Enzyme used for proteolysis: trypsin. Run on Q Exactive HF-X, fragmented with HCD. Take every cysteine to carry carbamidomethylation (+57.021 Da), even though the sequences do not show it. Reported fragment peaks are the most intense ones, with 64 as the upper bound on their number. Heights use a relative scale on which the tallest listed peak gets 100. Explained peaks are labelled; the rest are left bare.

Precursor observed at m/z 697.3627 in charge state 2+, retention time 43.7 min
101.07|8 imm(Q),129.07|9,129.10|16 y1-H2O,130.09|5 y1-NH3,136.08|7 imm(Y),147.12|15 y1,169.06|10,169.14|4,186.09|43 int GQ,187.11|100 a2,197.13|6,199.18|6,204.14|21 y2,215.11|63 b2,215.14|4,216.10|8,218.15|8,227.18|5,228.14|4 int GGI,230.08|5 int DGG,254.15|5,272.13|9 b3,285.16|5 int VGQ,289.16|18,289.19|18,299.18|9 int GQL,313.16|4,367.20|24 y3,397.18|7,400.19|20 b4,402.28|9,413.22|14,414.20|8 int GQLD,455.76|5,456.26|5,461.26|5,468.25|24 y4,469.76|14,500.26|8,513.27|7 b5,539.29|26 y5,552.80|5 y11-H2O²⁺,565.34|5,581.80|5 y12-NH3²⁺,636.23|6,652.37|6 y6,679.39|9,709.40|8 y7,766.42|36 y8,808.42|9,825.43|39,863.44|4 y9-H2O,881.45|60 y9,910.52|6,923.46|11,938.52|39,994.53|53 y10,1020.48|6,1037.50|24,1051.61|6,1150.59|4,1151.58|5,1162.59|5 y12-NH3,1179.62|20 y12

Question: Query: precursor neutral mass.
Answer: Taking the proton mass 1.00728 off the m/z and then multiplying by 2 gives 1392.711 Da.

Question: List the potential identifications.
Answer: DVGQLDGGIATYGK
Probability: 0.99
Not ruled out: none
Probably co-isolated: TNQRPVELINDENYIAAK, charge 3, m/z 696.71; its peaks: b2 216.10, y2 218.15, y3 289.19, y4 402.28, b4 500.26, y5 565.34, y6 679.39, b7 825.43, y8 923.46, b8 938.52, y9 1037.50, b9 1051.61, y10 1150.59